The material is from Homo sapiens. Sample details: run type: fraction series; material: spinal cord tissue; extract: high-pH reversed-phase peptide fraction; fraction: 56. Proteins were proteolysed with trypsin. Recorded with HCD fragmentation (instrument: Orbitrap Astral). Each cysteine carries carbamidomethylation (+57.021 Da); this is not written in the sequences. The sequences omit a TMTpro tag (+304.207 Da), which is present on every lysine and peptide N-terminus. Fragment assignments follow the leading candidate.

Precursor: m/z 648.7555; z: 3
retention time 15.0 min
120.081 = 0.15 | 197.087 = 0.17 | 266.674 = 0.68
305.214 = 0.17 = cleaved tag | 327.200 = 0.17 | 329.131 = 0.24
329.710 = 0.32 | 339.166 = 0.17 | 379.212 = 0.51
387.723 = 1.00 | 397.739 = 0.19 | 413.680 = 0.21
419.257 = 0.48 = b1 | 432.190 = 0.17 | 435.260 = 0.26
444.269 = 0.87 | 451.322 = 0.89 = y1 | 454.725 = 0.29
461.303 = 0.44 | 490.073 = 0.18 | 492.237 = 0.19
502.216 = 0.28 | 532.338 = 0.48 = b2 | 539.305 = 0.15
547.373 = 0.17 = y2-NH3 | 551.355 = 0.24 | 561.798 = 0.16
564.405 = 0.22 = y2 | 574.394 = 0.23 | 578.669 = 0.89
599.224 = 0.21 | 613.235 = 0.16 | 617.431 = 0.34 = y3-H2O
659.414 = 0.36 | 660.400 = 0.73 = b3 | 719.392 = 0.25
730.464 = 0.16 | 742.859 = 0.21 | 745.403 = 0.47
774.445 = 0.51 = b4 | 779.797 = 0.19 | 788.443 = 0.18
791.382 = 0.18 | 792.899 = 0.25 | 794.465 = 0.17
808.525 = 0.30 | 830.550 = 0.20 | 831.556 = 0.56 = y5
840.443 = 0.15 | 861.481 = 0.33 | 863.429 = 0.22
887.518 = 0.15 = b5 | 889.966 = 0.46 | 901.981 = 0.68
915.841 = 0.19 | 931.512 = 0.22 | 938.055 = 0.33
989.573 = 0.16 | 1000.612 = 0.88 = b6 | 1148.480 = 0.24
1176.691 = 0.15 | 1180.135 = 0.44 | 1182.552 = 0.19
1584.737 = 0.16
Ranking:
1. NLQNLLILT[Dehydrated]AIK, tentative, 60%
Observed mass: 1943.245 Da